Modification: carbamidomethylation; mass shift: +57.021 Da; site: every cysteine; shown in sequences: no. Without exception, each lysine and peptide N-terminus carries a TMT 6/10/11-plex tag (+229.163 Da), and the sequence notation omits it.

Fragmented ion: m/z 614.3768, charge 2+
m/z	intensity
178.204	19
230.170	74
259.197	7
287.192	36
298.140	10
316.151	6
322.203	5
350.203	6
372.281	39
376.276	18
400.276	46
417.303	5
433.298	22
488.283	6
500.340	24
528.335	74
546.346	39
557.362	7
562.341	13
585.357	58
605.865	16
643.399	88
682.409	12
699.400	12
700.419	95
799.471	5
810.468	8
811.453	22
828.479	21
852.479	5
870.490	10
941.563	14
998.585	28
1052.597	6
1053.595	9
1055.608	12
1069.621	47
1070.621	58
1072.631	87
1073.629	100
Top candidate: GLQGPP[+15.9949]GK
Reliability: 90%
Not ruled out: n/a
PTMs: oxidation on P6; Chemical formula: C49[13C]8H96N12[15N]2O15; Calculated monoisotopic mass: 1226.7389 Da; Mass error: +0.1 ppm; Backbone bonds with an ion: 7 of 7
Fragment assignments: 376.276 y1 +K; 433.298 y2 +G; 546.346 y3 +P[+15.9949]; 643.399 y4 +P; 322.203 y4 2+; 700.419 y5 +G; 828.479 y6 +Q; 941.563 y7 +L; 287.192 b1 +G; 400.276 b2 +L; 528.335 b3 +Q; 585.357 b4 +G; 682.409 b5 +P; 852.479 b7 +P[+15.9949]G; 811.453 y6-NH3; 259.197 a1; 372.281 a2; 500.340 a3; 557.362 a4; 605.865 precursor-NH3 2+; 230.170 whole tag

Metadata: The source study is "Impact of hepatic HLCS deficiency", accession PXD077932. The sample was obtained from Mus musculus. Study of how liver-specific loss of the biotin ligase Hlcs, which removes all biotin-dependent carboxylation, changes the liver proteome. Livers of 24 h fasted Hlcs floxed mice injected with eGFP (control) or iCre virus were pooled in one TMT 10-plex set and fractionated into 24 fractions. Sample conditions: run type: fraction series; material: liver; genotype: Hlcs floxed; time: 24 h fasted; tmt mix: eGFP-injected control and iCre-injected Hlcs liver knockout; fraction: 7. Proteolytic enzyme: trypsin. The measurements used Orbitrap Fusion Lumos as the mass spectrometer and HCD for fragmentation.